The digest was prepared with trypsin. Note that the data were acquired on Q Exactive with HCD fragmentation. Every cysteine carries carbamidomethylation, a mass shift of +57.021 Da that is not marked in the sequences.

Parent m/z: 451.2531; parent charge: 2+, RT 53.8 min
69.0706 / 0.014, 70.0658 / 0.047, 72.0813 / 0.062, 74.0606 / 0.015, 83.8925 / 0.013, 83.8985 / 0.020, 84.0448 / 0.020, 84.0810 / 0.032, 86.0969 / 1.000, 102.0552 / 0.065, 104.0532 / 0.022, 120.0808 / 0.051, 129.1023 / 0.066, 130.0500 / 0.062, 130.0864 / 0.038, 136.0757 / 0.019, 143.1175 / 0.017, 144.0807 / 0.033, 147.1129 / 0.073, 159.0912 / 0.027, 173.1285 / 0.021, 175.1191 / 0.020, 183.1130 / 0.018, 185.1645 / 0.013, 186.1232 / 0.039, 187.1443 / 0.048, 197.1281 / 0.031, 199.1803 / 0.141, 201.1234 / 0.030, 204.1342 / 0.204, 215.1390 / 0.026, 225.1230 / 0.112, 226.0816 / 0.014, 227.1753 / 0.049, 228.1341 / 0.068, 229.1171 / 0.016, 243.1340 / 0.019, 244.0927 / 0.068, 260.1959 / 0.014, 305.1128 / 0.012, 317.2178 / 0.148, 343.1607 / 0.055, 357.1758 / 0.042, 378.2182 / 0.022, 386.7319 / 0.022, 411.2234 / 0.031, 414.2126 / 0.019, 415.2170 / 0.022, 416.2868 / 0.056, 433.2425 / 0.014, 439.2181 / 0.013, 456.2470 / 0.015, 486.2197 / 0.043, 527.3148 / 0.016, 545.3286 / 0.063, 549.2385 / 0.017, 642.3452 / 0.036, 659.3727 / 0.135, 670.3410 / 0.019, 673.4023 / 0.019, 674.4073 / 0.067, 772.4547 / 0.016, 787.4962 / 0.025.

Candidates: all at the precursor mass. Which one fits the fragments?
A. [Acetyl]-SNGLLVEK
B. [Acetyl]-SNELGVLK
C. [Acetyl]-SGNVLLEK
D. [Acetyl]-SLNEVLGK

Candidate D: [Acetyl]-SLNEVLGK. Per candidate, the matched b and y ions number 5 for A, 8 for B, 4 for C and 12 for D.

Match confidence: 0.99
Explained peaks: immonium V 72.0813, immonium E-H2O 84.0448, immonium K-NH3 84.0810, immonium L/I 86.0969, a1 102.0552, y1-H2O 129.1023, b1 130.0500, y1-NH3 130.0864, y1 147.1129, y2-H2O 186.1232, int(EV-CO) 201.1234, y2 204.1342, a2 215.1390, b2-H2O 225.1230, int(NE-H2O) 226.0816, int(LN) 228.1341, int(EV) 229.1171, b2 243.1340, int(NE) 244.0927, y3 317.2178, int(NEV) 343.1607, b3 357.1758, y7-NH3²⁺ 378.2182, y7²⁺ 386.7319, y4 416.2868, int(LNEV) 456.2470, b4 486.2197, y5-H2O 527.3148, y5 545.3286, y6-NH3 642.3452, y6 659.3727, y7 772.4547